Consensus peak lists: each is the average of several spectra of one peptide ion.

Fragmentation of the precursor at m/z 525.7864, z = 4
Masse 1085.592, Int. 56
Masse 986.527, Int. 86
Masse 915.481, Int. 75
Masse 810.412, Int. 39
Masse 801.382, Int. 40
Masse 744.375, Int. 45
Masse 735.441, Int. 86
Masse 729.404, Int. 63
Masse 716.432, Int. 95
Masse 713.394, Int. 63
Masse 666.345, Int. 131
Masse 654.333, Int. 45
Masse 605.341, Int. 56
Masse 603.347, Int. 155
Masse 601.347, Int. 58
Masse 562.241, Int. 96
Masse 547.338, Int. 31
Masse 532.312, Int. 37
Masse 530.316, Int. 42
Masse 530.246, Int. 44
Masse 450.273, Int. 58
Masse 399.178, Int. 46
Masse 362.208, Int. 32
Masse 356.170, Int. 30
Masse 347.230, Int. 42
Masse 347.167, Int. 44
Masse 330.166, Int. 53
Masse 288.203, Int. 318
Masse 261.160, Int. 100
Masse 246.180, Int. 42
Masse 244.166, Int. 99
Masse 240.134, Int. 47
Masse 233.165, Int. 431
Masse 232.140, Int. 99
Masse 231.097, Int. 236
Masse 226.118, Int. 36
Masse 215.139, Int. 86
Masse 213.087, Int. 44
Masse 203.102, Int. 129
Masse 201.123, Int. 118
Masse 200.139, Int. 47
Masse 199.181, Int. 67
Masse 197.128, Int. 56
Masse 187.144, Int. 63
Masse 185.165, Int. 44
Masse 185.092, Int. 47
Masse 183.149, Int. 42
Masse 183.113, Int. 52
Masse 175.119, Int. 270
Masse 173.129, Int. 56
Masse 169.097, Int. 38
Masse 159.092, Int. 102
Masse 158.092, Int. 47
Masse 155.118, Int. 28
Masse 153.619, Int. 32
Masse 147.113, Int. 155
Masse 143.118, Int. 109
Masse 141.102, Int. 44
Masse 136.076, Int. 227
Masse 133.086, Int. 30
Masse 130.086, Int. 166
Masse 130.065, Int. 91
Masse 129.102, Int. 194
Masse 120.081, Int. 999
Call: HGGFYLGSIGGPAAVLAQGSIK
ID confidence: 90%
Could also be: none close
Calculated monoisotopic mass: 2099.1164 Da
Intensity explained: 36%
From protein: Fumarate hydratase class I, aerobic (fumA, P0AC33)
Organism: Escherichia coli
Residues whose order the peaks leave open: H1-F4, L6-V15, Q18-G19, S20-I21
Annotated peaks:
mz,ion
147.113,y1
347.230,y3
532.312,y5
603.347,y6
716.432,y7
399.178,b4
562.241,b5
129.102,y1-H2O
130.086,y1-NH3
226.118,internal GPA
240.134,internal PAA
120.081,immonium F
136.076,immonium Y

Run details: The sample was sourced from Escherichia coli. The fragmentation method was HCD.